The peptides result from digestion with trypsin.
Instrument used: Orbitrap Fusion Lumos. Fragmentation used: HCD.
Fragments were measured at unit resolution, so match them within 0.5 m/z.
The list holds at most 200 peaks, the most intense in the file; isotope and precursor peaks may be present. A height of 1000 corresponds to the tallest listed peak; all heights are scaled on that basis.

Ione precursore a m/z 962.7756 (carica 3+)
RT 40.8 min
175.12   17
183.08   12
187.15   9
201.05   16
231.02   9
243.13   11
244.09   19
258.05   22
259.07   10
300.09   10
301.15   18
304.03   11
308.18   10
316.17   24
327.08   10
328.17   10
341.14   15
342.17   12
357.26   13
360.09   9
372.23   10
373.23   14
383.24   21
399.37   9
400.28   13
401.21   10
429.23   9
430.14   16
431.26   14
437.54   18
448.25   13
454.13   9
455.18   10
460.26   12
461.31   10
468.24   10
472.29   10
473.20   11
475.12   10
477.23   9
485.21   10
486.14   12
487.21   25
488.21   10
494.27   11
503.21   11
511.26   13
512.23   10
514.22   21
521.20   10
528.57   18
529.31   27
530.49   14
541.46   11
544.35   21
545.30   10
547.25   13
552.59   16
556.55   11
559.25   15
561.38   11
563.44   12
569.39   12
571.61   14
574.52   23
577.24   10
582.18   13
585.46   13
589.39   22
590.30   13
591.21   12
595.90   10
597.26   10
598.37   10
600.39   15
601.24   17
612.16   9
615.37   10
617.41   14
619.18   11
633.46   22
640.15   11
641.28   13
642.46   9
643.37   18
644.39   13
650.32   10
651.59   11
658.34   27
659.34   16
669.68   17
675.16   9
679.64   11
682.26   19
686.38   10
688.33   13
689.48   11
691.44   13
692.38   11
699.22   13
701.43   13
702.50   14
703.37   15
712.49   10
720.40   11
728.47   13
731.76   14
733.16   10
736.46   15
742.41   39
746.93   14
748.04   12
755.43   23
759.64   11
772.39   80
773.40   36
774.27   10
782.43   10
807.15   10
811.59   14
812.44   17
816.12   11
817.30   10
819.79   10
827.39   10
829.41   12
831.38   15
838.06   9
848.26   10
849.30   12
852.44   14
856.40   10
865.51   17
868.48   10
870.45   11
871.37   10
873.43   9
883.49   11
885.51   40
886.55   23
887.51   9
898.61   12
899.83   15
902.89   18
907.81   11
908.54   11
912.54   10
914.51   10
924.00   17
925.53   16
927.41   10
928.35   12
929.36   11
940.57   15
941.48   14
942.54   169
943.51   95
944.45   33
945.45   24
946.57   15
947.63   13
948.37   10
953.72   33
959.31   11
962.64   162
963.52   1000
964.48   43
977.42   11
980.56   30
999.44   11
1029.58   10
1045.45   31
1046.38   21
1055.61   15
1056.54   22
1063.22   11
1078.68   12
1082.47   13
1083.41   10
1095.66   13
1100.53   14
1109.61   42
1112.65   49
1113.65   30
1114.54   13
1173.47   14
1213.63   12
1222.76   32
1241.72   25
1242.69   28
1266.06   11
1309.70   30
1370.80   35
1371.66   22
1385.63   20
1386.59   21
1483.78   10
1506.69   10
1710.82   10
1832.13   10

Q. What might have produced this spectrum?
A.
1) GDMPASEEEVQETIEEGIGINNGWGPK (prob. 99%)

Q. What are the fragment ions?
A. y3 (301.15) | y4 (487.21) | y5 (544.35) | y6 (658.34) | y7 (772.39) | y8 (885.51) | y9 (942.54) | y10 (1055.61) | y10^2+ (528.57) | y11 (1112.65) | y12 (1241.72) | y14 (1483.78) | y14^2+ (742.41) | b5 (472.29) | b6 (559.25) | b7 (688.33) | b10 (1045.45) | b11 (1173.47) | b13^2+ (702.50) | y7-17 (755.43) | y8-17 (868.48) | y9-17 (925.53) | b4-18 (383.24) | b9-18 (928.35) | b13-18 (1385.63) | b13-17 (1386.59) | a4 (373.23) | y4 isotope (488.21) | y5 isotope (545.30) | y7 isotope (773.40) | y8 isotope (886.55) | y9 isotope (943.51) | b10 isotope (1046.38) | y11 isotope (1113.65)

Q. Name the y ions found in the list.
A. y3, y4, y5, y6, y7, y8, y9, y10, y11, y12 and y14.

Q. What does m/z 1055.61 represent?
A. m/z 1055.61 is due to y10, that is, the last 10 residues (IGINNGWGPK), charge 1+.

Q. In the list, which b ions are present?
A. b5, b6, b7, b10, b11 and b13.